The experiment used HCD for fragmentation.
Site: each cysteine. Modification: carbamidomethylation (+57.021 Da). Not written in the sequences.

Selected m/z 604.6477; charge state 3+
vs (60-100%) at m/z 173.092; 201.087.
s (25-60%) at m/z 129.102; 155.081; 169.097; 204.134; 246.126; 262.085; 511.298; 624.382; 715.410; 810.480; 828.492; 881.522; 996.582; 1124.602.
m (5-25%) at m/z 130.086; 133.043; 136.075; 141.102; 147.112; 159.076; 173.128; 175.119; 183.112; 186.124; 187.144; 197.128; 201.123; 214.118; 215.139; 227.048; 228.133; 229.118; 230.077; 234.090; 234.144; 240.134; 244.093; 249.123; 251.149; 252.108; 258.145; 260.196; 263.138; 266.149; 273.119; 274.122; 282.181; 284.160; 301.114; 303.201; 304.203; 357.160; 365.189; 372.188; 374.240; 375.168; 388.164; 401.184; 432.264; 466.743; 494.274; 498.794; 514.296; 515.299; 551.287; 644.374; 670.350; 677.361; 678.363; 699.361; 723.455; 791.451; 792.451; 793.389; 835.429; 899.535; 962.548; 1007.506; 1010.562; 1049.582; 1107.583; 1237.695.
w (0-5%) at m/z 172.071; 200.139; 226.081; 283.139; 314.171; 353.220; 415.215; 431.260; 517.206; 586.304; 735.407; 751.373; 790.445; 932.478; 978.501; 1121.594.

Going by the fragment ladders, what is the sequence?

Charge 3+ and m/z 604.6477 put the neutral mass of the precursor at 1810.921 Da.

y ladder (C-terminus first), start = water + proton (19.018):
y1 147.112: +128.094 = K
y2 260.196: +113.084 = L/I
y3 374.240: +114.044 = N
y4 511.298: +137.058 = H
y5 624.382: +113.084 = L/I
y6 723.455: +99.073 = V
y7 810.480: +87.025 = S
y8 881.522: +71.042 = A
y9 1010.562: +129.040 = E
y10 1124.602: +114.040 = N
y11 1237.695: +113.093 = L/I
Going from the last y ion to the whole peptide (MH+): 574.23 = an unresolved gap

b series, N-terminal residue first, counted from a proton (1.007):
b2 201.087: +200.080 = possibly A + E
b3 314.171: +113.084 = L/I
b4 415.215: +101.044 = T

The complement of y 1237.695 lies 160.03 from b 415.215: C(+57.02)

What the steps support is [200.080 Da]LTCLNEASVLHNLK; they leave the rest open. L is written for L/I.

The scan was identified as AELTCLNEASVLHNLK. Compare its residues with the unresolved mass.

200.080 Da is AE, whose residues add up to 200.080.
Calculated mass 1810.925 Da; observed 1810.921 Da.

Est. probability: 99%
Assignments:
| m/z | ion |
|---|---|
| 129.102 | y1-H2O |
| 130.086 | y1-NH3 |
| 133.043 | imm C(cam) |
| 147.112 | y1 |
| 173.092 | a2 |
| 201.087 | b2 |
| 240.134 | internal ASV-H2O |
| 258.145 | internal ASV |
| 260.196 | y2 |
| 314.171 | b3 |
| 357.160 | internal LTC-H2O |
| 365.189 | internal LHN |
| 374.240 | y3 |
| 375.168 | internal LTC |
| 388.164 | internal CLN |
| 415.215 | b4 |
| 432.264 | y8-H2O++ |
| 494.274 | y4-NH3 |
| 511.298 | y4 |
| 517.206 | internal CLNE |
| 624.382 | y5 |
| 699.361 | y12++ |
| 723.455 | y6 |
| 810.480 | y7 |
| 881.522 | y8 |
| 1010.562 | y9 |
| 1107.583 | y10-NH3 |
| 1124.602 | y10 |
| 1237.695 | y11 |